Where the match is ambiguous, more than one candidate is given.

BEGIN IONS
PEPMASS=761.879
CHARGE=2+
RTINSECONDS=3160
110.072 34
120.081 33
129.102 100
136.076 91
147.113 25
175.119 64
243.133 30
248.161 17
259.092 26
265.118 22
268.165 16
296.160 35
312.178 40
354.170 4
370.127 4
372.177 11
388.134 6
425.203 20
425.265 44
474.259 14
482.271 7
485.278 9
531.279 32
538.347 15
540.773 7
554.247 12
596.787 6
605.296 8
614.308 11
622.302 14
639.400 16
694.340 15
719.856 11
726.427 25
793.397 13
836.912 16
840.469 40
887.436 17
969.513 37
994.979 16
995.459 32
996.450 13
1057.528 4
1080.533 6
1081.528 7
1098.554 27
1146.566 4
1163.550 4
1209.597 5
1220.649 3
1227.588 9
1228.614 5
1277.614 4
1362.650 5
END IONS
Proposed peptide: (pyro)-QALEEENSTILHR (confidence 99%)
Modifications: cyclisation to pyroglutamate on the N-terminus
Formula: C64H103N19O24
Explained intensity: 50%
Species: Mus musculus
Precursor neutral mass: 1521.743 Da
Assigned peaks:
  110.072 imm. H
  175.119 y_1
  243.133 int(LE)
  259.092 int(EE)
  268.165 a_3
  296.160 b_3
  312.178 y_2
  370.127 int(EEE-H2O)
  372.177 int(LEE)
  388.134 int(EEE)
  425.203 b_4
  425.265 y_3
  538.347 y_4
  540.773 y_9-H2O²⁺
  554.247 b_5
  605.296 y_10-H2O²⁺
  614.308 y_10²⁺
  639.400 y_5
  726.427 y_6
  840.469 y_7
  969.513 y_8
  1081.528 y_9-NH3
  1098.554 y_9
  1209.597 y_10-H2O
  1227.588 y_10

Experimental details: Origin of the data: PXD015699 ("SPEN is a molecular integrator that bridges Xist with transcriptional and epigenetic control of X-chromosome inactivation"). The sample analysed here came from Mus musculus. Conditions of this sample: material: nuclear extract; extract: GFP-trap immunoprecipitate. The sample was digested using trypsin. MS instrument: Q Exactive HF-X | fragmentation: HCD.